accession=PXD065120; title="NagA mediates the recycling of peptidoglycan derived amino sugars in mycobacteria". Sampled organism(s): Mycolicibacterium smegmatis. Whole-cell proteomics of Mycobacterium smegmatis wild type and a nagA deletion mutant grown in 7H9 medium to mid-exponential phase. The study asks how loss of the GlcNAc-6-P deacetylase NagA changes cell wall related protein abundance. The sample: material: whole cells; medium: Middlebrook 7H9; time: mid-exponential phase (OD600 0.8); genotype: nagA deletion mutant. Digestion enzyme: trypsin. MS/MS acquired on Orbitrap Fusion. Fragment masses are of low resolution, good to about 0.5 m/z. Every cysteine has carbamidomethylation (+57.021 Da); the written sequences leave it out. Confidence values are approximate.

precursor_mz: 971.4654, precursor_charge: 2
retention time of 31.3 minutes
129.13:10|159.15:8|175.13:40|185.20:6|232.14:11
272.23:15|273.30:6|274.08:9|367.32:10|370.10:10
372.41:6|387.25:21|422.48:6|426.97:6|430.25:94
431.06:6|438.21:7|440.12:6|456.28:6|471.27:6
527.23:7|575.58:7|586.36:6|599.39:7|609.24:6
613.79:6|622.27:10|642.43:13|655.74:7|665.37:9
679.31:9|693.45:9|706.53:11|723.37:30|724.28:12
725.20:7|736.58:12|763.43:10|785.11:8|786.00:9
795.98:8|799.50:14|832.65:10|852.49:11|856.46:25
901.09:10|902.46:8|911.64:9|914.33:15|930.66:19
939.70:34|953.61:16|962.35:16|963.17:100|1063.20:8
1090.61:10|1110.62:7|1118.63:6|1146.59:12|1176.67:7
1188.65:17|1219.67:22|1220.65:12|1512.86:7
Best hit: RGSVAHDEMYPGPDGVVR, secure, 99%
PTMs: none
Elemental formula: C82H128N26O27S
Share of listed intensity explained: 37%
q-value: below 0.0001
Protein match: Chorismate synthase (aroC, A0QWQ9)
Position in protein: 272-289
Species: Mycolicibacterium smegmatis
Stretches of unproven order: R1-A5, H6-D7, M9-Y10, P11-G12, P13-D14, G15-V17
Labelled peaks: 129.13 a1 | 175.13 y1 | 372.41 a4 | 430.25 y4 | 431.06 y4 13C | 642.43 y6 | 706.53 b7-17 | 723.37 b7 | 724.28 b7 13C | 736.58 y13^2 | 852.49 b8 | 962.35 precursor-18^2 | 1090.61 y10 | 1118.63 a10 | 1146.59 b10 | 1219.67 y11 | 1220.65 y11 13C | 1512.86 b14